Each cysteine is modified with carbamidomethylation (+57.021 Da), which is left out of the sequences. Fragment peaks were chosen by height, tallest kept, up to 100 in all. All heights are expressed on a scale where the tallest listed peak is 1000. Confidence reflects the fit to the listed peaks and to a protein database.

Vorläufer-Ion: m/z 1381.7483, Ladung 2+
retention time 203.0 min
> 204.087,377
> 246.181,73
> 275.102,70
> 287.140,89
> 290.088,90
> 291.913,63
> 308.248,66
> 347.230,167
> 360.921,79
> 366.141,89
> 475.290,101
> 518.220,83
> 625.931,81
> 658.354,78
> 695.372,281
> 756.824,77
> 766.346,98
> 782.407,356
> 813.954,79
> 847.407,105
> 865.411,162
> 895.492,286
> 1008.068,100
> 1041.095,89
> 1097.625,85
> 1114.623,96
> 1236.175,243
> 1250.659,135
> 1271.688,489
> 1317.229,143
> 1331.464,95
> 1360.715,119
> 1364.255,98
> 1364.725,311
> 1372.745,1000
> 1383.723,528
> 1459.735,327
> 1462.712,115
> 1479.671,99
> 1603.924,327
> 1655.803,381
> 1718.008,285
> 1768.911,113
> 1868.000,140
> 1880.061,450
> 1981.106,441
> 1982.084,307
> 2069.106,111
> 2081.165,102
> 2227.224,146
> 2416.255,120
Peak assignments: [(246.181, "y2"), (347.230, "y3"), (475.290, "y4"), (695.372, "y6"), (782.407, "y7"), (895.492, "y8"), (1603.924, "y15"), (1880.061, "y17"), (2227.224, "y20"), (1317.229, "y24++"), (1459.735, "b13"), (1768.911, "b16"), (1868.000, "b17"), (1981.106, "b18"), (2416.255, "b22"), (275.102, "b2-H2O"), (518.220, "b5-H2O"), (766.346, "b7-H2O"), (865.411, "b8-H2O"), (1250.659, "b23-NH3++"), (1372.745, "parent-H2O++")]
Match: EYGSVFTVYLGSRPVIVLSGYQTVK
Confidence in the match: 99%
Modified residues: none; Molecular formula: C129H200N30O37; Error: +4.7 ppm; Taxon: Mus musculus; Residues the ladder does not order: Y2-V5, F6-V8, Y9-L10, G11-R13, P14-I16, G20-Y21, V24-K25

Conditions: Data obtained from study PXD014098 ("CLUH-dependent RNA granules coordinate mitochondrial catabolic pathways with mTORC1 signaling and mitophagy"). Origin (species): Mus musculus. Sample conditions: material: primary hepatocytes; genotype: liver-specific Cluh knockout. The peptides come from proteins digested with trypsin. Recorded with HCD fragmentation (instrument: Q Exactive).